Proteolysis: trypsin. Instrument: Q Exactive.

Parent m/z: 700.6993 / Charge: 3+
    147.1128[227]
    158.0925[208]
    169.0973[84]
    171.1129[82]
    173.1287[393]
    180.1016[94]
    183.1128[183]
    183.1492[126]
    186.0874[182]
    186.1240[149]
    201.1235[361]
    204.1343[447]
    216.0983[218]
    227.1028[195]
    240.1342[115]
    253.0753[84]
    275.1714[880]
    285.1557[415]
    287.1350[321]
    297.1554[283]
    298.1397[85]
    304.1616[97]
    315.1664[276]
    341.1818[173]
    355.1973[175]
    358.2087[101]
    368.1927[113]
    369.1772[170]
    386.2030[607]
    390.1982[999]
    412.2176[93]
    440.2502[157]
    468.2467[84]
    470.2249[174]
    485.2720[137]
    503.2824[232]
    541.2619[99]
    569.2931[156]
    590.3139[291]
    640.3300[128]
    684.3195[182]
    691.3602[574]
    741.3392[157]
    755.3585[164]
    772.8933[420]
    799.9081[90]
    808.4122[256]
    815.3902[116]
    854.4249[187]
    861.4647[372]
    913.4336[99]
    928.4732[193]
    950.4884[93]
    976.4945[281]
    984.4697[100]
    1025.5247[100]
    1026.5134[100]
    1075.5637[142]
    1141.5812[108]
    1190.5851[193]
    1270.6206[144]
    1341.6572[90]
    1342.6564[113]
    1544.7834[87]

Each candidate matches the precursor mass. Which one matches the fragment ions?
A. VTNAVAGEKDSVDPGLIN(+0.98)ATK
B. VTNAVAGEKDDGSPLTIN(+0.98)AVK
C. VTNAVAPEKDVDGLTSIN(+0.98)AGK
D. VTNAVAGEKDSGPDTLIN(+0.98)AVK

It's C: VTNAVAPEKDVDGLTSIN(+0.98)AGK.

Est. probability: 99%
Peak labels:
ion	m/z
y1	147.11
internal-NA-CO	158.09
internal-AP	169.10
internal-AV	171.11
a2	173.13
b2-H2O	183.11
internal-NA	186.09
y2-H2O	186.12
b2	201.12
y2	204.13
internal-TN	216.10
internal-PE	227.10
y3	275.17
internal-NAV	285.16
internal-TNA	287.14
b3-H2O	297.16
b3-NH3	298.14
b3	315.17
internal-PEK	355.20
a4	358.21
b4-H2O	368.19
b4-NH3	369.18
b4	386.20
y4	390.20
b5-NH3	468.25
internal-PEKD	470.22
b5	485.27
y5	503.28
internal-PEKDV	569.29
y6	590.31
internal-PEKDVD	684.32
y7	691.36
y15 2+	772.89
y16 2+	808.41
y9	861.46
y19 2+	950.49
y10	976.49
b10	1025.52
y11	1075.56
y12	1190.59
y15	1544.78